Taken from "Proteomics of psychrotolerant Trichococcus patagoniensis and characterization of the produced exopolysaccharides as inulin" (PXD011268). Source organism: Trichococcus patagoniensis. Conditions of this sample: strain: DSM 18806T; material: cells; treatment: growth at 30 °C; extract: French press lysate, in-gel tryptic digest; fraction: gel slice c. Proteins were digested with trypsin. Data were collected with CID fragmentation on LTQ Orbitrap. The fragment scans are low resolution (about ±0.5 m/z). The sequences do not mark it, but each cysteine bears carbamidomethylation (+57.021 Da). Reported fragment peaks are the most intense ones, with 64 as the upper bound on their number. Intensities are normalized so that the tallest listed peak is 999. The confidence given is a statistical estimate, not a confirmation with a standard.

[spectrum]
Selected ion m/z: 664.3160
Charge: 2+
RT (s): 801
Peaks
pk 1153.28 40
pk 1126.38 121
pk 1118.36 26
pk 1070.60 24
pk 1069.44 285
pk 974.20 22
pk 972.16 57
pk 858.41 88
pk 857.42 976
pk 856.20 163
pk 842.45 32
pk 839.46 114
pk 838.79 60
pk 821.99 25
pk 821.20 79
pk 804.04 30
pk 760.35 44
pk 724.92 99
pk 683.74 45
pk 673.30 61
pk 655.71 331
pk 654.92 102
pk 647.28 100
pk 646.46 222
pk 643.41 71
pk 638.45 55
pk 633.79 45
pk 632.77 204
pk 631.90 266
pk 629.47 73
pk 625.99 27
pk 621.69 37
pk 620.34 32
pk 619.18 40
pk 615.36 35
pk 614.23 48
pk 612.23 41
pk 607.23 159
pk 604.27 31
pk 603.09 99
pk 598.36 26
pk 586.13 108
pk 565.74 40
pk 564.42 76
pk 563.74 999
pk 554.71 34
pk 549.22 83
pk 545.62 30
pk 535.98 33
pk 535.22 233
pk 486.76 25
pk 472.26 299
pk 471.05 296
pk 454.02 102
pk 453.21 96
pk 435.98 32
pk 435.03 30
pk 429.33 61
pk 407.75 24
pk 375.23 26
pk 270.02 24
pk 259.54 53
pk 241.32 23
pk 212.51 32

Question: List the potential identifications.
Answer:
1) NSGPDPSSNPSLR [99%]

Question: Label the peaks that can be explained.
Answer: 270.02 (y2-18) | 375.23 (y3) | 453.21 (b5-18) | 454.02 (b5-17) | 471.05 (b5) | 472.26 (y4) | 486.76 (y9^2) | 535.22 (y10^2) | 563.74 (y11^2) | 586.13 (y5) | 607.23 (y12^2) | 673.30 (y6) | 760.35 (y7) | 856.20 (b9) | 857.42 (y8) | 858.41 (y8+i) | 1069.44 (y10) | 1070.60 (y10+i) | 1126.38 (y11) | 1153.28 (b12)

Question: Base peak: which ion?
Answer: m/z 563.74 is y11^2: the last 11 residues (GPDPSSNPSLR), charge 2+.

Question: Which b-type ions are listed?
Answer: b5, b9 and b12.

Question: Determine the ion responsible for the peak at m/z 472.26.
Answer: m/z 472.26 is identified as y4, representing the last 4 residues (PSLR), charge 1+.